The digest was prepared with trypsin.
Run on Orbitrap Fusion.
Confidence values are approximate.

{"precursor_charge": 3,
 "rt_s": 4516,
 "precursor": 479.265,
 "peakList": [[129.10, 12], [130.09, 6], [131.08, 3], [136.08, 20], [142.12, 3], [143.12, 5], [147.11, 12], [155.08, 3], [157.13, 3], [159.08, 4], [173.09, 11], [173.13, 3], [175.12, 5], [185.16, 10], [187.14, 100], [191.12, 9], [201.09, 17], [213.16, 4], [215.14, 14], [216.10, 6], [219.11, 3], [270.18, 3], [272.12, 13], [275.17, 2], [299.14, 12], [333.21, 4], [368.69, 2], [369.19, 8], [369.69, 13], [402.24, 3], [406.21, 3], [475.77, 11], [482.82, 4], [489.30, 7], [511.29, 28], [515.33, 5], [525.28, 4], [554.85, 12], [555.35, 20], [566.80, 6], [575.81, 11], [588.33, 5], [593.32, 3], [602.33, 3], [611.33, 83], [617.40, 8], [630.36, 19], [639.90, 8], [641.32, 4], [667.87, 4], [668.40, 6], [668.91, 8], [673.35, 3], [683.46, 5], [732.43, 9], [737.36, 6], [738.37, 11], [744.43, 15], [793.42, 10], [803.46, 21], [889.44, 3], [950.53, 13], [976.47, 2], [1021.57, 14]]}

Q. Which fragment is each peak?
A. 147.11 [y1], 333.21 [y3], 489.30 [y5], 617.40 [y6], 732.43 [y7], 803.46 [y8], 402.24 [y8(2+)], 950.53 [y9], 475.77 [y9(2+)], 1021.57 [y10], 511.29 [y10(2+)], 575.81 [y11(2+)], 611.33 [y12(2+)], 667.87 [y13(2+)], 215.14 [b2], 129.10 [y1-H2O], 130.09 [y1-NH3], 566.80 [y11-H2O(2+)], 602.33 [y12-H2O(2+)], 187.14 [a2], 173.09 [internal AE-CO], 191.12 [internal AF-CO], 201.09 [internal AE], 219.11 [internal AF], 272.12 [internal AEA]

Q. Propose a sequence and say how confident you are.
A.
1) TIAEAFADKGVSVK | near certain

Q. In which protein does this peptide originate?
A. Metallo-beta-lactamase domain protein (CLOSTASPAR_05686, C0D8T7, [Clostridium] asparagiforme), residues 266 to 279.

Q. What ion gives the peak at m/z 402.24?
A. m/z 402.24 represents y8(2+), namely the last 8 residues (ADKGVSVK), charge 2+.

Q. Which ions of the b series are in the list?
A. b2.

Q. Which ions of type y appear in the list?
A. y1, y3, y5, y6, y7, y8, y9, y10, y11, y12 and y13.